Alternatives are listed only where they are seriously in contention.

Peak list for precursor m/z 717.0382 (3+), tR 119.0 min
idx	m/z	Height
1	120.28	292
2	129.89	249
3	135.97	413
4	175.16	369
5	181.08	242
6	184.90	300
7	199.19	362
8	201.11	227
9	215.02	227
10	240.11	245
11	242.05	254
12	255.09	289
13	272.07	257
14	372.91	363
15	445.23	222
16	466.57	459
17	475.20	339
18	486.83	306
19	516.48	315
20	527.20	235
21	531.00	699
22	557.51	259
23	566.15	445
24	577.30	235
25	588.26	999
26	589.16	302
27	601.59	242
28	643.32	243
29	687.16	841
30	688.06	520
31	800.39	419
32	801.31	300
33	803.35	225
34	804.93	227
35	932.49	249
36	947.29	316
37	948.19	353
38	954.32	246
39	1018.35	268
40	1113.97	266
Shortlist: unassigned

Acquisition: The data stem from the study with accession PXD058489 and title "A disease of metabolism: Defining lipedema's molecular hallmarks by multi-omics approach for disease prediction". The material is from Homo sapiens. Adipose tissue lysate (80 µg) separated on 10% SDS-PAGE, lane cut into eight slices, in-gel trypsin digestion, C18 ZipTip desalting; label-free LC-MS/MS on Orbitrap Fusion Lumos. The sample: run type: fraction series; material: subcutaneous adipose tissue; fraction: gel slice 1. Protein cleavage by trypsin. MS instrument: Orbitrap Fusion Lumos. MS2 resolution: low (0.5 m/z tolerance).